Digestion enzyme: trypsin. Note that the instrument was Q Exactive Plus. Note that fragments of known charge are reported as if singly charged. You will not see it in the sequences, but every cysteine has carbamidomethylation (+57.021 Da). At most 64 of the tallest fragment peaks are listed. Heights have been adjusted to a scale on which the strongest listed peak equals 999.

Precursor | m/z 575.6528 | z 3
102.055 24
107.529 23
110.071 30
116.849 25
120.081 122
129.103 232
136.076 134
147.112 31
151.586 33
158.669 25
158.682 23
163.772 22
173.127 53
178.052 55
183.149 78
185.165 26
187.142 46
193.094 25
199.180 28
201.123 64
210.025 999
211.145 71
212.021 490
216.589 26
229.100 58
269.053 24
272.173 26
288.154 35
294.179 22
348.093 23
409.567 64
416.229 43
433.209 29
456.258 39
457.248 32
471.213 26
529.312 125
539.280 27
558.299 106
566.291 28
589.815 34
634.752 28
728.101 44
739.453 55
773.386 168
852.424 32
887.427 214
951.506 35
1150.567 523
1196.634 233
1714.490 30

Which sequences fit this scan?
1. TKWIPLVNGGTTQGPR [99%]

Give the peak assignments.
y12: 1196.63
y9: 887.43
y8: 773.39
b4: 529.31
y5: 558.30
b6: 739.45
b3: 416.23
y12-H2O²⁺: 589.82
y4: 457.25
y2: 272.17

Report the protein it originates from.
Mitochondrial Rho GTPase 2 (RHOT2, Q8IXI1), residues 95 to 110.

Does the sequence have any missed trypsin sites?
1, located after K2.

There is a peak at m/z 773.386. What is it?
m/z: 773.386 | Ion: y8 | Description: the last 8 residues (GGTTQGPR), charge 1+